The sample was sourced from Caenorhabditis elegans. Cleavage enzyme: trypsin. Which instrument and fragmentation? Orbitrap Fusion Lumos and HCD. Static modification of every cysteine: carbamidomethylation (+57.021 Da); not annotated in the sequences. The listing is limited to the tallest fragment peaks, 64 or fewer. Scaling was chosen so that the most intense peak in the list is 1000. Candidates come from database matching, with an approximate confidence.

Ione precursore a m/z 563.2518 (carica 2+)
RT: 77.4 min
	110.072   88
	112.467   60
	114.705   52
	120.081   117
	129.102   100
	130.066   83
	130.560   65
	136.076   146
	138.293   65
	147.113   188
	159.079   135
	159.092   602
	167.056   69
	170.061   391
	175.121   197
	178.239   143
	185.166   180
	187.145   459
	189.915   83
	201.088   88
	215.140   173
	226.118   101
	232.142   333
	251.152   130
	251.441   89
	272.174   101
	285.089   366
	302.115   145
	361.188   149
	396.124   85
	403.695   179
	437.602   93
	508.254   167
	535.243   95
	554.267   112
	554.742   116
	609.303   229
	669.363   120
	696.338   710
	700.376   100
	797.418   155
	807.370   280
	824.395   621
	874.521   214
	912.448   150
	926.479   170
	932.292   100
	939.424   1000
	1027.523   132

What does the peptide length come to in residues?
Its length is 9 residues.

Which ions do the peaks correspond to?
120.081 (Imm-F), 159.092 (Imm-W), 175.121 (y1), 232.142 (y2), 302.115 (b2), 361.188 (y3), 403.695 (y7-H2O++), 508.254 (y4), 554.742 (p-NH3++), 609.303 (y5), 696.338 (y6), 807.370 (y7-NH3), 824.395 (y7), 939.424 (y8)

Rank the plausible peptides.
  WDQSTFEGR | 99%

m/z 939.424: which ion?
The peak at m/z 939.424 is y8: the last 8 residues (DQSTFEGR), charge 1+.